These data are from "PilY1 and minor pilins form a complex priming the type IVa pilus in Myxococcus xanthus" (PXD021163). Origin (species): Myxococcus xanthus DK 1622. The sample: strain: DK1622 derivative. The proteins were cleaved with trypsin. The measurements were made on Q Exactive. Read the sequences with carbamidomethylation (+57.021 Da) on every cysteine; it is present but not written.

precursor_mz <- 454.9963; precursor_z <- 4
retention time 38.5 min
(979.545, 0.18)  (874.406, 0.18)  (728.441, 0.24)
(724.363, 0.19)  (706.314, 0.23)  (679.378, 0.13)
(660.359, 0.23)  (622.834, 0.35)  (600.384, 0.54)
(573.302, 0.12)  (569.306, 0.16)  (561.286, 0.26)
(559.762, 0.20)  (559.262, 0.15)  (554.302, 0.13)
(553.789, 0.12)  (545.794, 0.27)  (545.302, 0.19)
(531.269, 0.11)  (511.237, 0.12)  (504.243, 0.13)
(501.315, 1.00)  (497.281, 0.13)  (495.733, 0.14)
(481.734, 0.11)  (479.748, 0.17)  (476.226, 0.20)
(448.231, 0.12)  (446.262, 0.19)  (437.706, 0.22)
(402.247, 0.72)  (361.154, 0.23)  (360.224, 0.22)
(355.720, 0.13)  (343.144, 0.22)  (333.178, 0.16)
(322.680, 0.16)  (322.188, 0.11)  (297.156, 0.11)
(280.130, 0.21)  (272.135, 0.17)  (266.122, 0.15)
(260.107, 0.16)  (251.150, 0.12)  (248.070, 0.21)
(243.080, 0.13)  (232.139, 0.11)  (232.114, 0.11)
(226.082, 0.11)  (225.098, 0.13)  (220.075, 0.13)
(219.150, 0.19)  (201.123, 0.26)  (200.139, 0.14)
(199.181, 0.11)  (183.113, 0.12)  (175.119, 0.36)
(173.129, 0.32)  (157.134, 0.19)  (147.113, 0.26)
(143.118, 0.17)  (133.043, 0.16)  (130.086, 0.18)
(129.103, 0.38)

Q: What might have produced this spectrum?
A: VCSLLHQGGHQVVGLGR (confidence 99%)

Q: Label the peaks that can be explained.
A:
y1 +R: 175.119
y2 +G: 232.139
y4 +GL: 402.247
y5 +V: 501.315
y6 +V: 600.384
y7 +Q: 728.441
y10 +GGH: 979.545
y11++ +Q: 554.302
y12++ +H: 622.834
y13++ +L: 679.378
b2 +VC: 260.107
b5 +SLL: 573.302
b8++ +HQG: 448.231
y11-NH3++: 545.794
a2: 232.114
internal CSL-H2O: 343.144
internal CSL: 361.154
C(cam) immonium: 133.043
Likely interfering peptide: RDGFTEVDLGEK/3 at m/z 455.89, with y1 147.113, b2 272.135, y3 333.178, y4 446.262, b4 476.226, y5 561.286, y6 660.359, b6 706.314